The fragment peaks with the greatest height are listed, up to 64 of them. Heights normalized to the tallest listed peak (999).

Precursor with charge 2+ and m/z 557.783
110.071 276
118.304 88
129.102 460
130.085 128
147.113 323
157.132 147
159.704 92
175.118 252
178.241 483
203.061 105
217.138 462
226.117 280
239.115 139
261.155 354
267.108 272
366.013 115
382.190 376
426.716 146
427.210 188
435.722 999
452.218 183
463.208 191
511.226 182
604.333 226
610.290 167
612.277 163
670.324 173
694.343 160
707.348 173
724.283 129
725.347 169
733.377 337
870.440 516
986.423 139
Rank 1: MLHETIENK
Confidence: 0.99
Formula: C47H79N13O16S | Matched intensity: 67% | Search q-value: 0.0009 | Protein: Uncharacterized protein (I4F81_000607, A0ACC3BJ97) | Position in protein: 24-32 | Precursor neutral mass: 1113.551 Da
Assigned peaks: 110.071 [H immonium] | 129.102 [y(1)-H2O] | 130.085 [y(1)-NH3] | 147.113 [y(1)] | 217.138 [a(2)] | 239.115 [internal HE-CO] | 261.155 [y(2)] | 267.108 [internal HE] | 382.190 [b(3)] | 426.716 [y(7)-H2O++] | 427.210 [y(7)-NH3++] | 435.722 [y(7)++] | 511.226 [b(4)] | 604.333 [y(5)] | 612.277 [b(5)] | 707.348 [b(6)-H2O] | 733.377 [y(6)] | 870.440 [y(7)]

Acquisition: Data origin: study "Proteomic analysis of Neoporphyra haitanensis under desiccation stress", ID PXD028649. Sample: Pyropia haitanensis. The sample: material: thalli; treatment: hydrated (control). The proteins underwent trypsin digestion. The instrument was Orbitrap Fusion Lumos, and the fragmentation method was HCD.